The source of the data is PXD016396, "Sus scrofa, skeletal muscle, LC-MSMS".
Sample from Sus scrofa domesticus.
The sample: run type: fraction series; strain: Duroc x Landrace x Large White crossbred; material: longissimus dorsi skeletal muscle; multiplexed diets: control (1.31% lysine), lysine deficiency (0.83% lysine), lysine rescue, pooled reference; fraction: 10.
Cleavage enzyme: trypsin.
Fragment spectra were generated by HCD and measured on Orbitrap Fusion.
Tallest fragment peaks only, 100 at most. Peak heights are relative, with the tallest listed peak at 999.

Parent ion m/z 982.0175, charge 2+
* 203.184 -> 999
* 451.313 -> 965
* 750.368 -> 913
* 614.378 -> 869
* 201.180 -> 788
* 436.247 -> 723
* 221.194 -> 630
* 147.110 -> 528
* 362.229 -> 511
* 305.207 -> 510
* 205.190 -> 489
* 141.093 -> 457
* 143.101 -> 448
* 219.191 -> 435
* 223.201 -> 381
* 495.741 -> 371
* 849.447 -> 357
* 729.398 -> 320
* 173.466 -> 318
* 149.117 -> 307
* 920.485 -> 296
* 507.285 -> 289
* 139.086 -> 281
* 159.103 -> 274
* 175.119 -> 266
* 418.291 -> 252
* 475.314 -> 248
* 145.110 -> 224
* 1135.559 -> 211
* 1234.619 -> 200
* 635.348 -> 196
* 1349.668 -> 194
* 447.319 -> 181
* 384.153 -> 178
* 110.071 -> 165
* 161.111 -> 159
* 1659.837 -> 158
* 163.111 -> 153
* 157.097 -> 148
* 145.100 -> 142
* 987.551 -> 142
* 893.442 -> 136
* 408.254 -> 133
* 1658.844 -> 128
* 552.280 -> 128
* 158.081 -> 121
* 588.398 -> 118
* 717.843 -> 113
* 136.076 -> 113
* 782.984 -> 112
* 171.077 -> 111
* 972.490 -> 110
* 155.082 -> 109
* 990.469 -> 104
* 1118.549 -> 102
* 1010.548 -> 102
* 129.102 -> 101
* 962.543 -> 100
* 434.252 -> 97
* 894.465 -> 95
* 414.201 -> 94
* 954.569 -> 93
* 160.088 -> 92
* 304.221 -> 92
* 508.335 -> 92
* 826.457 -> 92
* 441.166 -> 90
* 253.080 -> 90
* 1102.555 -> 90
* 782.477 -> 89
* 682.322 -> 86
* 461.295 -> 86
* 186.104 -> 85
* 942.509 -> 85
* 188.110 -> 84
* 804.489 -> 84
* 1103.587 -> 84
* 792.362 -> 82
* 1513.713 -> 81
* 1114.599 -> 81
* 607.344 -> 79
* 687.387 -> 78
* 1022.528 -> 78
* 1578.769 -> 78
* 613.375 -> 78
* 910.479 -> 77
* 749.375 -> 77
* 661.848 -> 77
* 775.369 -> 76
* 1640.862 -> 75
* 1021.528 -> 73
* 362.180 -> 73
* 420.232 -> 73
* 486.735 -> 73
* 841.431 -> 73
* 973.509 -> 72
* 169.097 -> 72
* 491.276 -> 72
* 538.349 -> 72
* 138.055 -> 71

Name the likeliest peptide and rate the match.
(+304.21)-MAQDVATNVN(+0.98)YK(+304.21) (firm)

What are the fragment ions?
451.313 [y1], 614.378 [y2], 729.398 [y3], 942.509 [y5], 1114.599 [y7], 607.344 [y8^2], 436.247 [b1], 507.285 [b2], 635.348 [b3], 750.368 [b4], 849.447 [b5], 920.485 [b6], 1021.528 [b7], 1135.559 [b8], 1234.619 [b9], 1349.668 [b10], 1118.549 [b8-NH3], 408.254 [a1], 973.509 [prec-NH3^2], 136.076 [imm. Y], 1022.528 [b7+i]

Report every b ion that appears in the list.
b1, b2, b3, b4, b5, b6, b7, b8, b9 and b10.

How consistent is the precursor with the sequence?
Expected m/z 982.0244; deviation -7.0 ppm.

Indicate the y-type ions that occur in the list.
y1, y2, y3, y5, y7 and y8.